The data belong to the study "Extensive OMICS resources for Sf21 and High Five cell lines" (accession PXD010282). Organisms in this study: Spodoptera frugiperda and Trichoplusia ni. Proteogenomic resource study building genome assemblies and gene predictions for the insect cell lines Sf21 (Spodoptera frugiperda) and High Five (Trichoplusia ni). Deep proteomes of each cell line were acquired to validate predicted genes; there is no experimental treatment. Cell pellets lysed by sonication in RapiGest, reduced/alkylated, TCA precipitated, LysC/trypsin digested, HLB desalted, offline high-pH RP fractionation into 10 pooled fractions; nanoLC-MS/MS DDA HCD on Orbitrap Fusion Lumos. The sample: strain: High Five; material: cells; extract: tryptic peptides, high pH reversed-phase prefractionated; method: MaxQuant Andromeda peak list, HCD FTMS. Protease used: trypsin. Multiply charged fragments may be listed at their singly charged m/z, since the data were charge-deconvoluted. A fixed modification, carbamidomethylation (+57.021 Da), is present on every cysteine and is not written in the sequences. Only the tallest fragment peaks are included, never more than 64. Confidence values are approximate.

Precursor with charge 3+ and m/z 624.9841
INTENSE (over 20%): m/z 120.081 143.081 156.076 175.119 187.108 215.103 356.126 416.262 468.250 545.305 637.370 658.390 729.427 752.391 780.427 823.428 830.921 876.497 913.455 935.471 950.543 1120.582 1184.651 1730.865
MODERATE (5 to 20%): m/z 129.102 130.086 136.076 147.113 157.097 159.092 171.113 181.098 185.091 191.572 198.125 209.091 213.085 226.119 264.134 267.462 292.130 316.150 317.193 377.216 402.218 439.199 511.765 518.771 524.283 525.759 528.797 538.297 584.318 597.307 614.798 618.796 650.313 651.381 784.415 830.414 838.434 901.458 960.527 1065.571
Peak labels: 175.119 is y1 +R, 377.216 is y3 +TT, 524.283 is y4 +F, 637.370 is y5 +L, 752.391 is y6 +D, 823.428 is y7 +A, 830.414 is y13²⁺, 1730.865 is y14 +A, 901.458 is y15²⁺ +A, 143.081 is b2 +AA, 784.415 is b7, 913.455 is b8 +E, 525.759 is b9²⁺ +H, 618.796 is b11²⁺ +AD, 651.381 is b6-H2O, 120.081 is immonium F, 159.092 is immonium W
Peptide call: AAAWIRDEHADLFTTR
How sure: 99%
Mods: none; Mass error: +1.4 ppm; Explained intensity: 29%; Bond coverage: 11 of 15; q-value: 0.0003; Observed mass: 1871.930 Da; Residues the ladder does not order: W4-D7